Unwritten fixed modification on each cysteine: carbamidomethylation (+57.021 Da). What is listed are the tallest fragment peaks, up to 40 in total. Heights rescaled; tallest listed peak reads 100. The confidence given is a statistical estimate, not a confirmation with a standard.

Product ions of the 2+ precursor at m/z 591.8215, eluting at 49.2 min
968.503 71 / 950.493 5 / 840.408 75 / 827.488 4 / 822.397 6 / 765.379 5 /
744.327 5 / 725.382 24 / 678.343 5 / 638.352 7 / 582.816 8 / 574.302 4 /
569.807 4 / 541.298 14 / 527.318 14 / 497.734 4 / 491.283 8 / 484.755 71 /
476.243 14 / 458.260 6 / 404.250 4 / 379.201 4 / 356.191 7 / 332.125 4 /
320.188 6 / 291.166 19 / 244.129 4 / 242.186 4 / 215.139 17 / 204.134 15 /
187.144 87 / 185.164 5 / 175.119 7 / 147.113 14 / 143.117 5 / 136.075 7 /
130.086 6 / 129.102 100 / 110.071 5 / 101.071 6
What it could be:
* TLKDSFSLSGK 0.99
PTMs: none
Share of listed intensity explained: 85%
Bonds covered: 10 of 10
Precursor neutral mass: 1181.628 Da
Assignments: y(1)-H2O 129.102 | y(1)-NH3 130.086 | y(1) 147.113 | a(2) 187.144 | y(2) 204.134 | b(2) 215.139 | internal LK 242.186 | internal KD 244.129 | y(3) 291.166 | y(4) 404.250 | b(4) 458.260 | y(9)-NH3^2 476.243 | y(9)^2 484.755 | y(5) 491.283 | y(10)^2 541.298 | precursor-H2O^2 582.816 | y(6) 638.352 | y(7) 725.382 | y(8)-H2O 822.397 | y(8) 840.408 | y(9)-H2O 950.493 | y(9) 968.503

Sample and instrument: Protein cleavage by trypsin. MS/MS on Orbitrap Exploris 480, fragmentation by HCD.